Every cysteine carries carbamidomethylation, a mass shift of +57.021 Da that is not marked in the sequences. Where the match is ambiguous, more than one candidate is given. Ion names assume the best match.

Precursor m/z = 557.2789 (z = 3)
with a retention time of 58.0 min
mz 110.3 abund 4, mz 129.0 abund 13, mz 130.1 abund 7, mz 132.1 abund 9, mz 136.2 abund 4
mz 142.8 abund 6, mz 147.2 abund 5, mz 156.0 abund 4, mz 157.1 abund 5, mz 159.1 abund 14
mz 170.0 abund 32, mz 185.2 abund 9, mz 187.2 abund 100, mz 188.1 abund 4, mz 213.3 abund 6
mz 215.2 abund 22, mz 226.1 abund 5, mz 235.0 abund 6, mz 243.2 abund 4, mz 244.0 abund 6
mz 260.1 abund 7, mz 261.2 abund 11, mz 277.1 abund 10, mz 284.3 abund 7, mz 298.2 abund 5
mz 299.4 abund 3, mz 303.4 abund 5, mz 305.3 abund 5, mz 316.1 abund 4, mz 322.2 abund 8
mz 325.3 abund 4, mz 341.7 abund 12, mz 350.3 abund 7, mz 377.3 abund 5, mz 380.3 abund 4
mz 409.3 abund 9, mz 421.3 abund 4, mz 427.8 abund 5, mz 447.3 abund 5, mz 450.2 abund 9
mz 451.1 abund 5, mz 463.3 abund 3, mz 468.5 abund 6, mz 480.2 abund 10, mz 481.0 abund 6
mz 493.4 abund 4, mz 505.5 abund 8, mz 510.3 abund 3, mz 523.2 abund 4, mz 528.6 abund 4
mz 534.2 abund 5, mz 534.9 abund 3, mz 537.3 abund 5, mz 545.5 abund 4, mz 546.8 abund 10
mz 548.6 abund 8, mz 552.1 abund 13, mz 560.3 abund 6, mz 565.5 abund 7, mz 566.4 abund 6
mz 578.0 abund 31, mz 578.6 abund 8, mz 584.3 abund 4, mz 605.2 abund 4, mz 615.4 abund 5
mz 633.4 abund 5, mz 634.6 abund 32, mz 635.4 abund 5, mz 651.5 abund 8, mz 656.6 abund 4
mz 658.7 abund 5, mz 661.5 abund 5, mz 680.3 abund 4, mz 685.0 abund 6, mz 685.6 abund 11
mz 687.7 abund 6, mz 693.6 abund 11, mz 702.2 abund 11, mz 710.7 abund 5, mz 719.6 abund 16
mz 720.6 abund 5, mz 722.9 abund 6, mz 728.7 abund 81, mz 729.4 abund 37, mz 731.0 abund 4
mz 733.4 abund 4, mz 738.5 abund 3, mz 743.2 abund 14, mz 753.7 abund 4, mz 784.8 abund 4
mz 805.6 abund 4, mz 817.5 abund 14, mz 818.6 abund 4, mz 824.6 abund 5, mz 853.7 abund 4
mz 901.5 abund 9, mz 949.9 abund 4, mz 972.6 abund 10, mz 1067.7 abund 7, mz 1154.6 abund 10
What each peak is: 187.2 = a2, 728.7 = y13++, 634.6 = y11++, 578.0 = y10++, 215.2 = b2, 719.6 = y13-H2O++ or b13++, 693.6 = y6, 480.2 = b9-H2O++ or y13-H2O+++, 1154.6 = y10, 450.2 = y4, 1067.7 = y9, 565.5 = y5, 824.6 = y7
Ranking:
1. TLSTISNEMKDFAGR: 99%
Monoisotopic mass: 1668.8141 Da
Precursor mass error: +0.4 ppm
Share of listed intensity explained: 36%
Cleavages seen: 8 of 14
Observed mass: 1668.815 Da
Residues the ladder does not order: T1-L2, S3-T4, N7-E8, F12-R15

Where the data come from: The sample analysed here came from Methylorubrum extorquens PA1. Sample conditions: strain: PA1; material: bacterial cells. Proteolysis was carried out with trypsin. Acquisition: HCD on Orbitrap Fusion. Low-resolution MS/MS; allow 0.5 m/z on fragment masses.